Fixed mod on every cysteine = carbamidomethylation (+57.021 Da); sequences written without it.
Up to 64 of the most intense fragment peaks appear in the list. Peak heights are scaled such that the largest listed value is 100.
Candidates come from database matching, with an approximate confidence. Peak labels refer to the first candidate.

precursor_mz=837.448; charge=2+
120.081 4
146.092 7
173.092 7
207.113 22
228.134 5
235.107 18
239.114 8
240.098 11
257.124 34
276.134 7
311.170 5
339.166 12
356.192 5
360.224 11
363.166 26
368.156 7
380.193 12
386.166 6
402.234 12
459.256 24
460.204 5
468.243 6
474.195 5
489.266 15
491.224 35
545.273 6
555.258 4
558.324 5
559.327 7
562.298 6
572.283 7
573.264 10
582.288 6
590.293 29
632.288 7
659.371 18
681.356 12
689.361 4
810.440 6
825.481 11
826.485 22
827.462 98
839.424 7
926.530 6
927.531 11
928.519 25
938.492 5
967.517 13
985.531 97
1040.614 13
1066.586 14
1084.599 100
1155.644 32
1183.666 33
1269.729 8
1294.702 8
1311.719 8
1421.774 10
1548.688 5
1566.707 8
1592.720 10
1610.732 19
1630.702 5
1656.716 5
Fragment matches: {"imm(F)": 120.081, "a2": 207.113, "int QV": 228.134, "b2": 235.107, "int QQ": 257.124, "int FQ": 276.134, "int QQV": 356.192, "y3": 360.224, "b3": 363.166, "int PAGLE": 468.243, "b4-NH3": 474.195, "y4": 489.266, "b4": 491.224, "a5": 562.298, "b5-H2O": 572.283, "b5-NH3": 573.264, "int PAGLEN": 582.288, "b5": 590.293, "y6": 659.371, "b6": 689.361, "y8-NH3": 810.440, "y8": 827.462, "y10-H2O": 967.517, "y10": 985.531, "y11-H2O": 1066.586, "y11": 1084.599, "y12": 1183.666, "y13-NH3": 1294.702, "y13": 1311.719, "y14-H2O": 1421.774}
Proposed peptides:
* SFQQVVGTPAGLENVK	secure, 99%
Backbone bonds with an ion: 9 of 15
From protein: histidine kinase (NVIE_026350, A0A060HK76)
Residues: 111-126
Species: Nitrososphaera viennensis
Neutral mass: 1672.881 Da
Order taken from the database: S1-F2, G7-T8, P9-A10, G11-L12, N14-K16

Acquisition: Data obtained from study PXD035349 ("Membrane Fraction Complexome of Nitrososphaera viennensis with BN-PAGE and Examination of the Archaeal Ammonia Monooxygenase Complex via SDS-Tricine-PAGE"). Species of origin: Nitrososphaera viennensis EN76. Sample conditions: strain: EN76; material: membrane fraction; medium: freshwater medium with ammonium chloride and pyruvate; setting: continuous bioreactor culture; extract: n-dodecyl-beta-D-maltoside solubilised membrane proteins, gel bands. Digestion of the proteins employed trypsin. Spectra were acquired on Q Exactive HF. Processing: isotope clusters collapsed and converted to charge 1; other peaks left as measured.